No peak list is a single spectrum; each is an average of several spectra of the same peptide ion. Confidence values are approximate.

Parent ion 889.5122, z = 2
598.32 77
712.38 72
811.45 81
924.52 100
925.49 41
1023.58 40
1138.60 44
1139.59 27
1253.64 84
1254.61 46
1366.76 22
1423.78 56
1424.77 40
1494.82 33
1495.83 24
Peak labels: {"y6+": 598.32, "y7+": 712.38, "y8+": 811.45, "y9+": 924.52, "y10+": 1023.58, "y11+": 1138.60, "y12+": 1253.64, "y13+": 1366.76, "y14+": 1423.78, "y15+": 1494.82, "y9+ 13C": 925.49, "y11+ 13C": 1139.59, "y12+ 13C": 1254.61, "y14+ 13C": 1424.77, "y15+ 13C": 1495.83}
Peptide matches:
1. ALVAGLDDVIVNPVGLGR	confident, 99%
Elemental formula: C79H136N22O24
Share of listed intensity explained: 100%
Backbone bonds with an ion: 10 of 17

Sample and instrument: Sampled organism(s): Zea mays. Fragmentation mode: HCD. The fragment scans are low resolution (about ±0.5 m/z).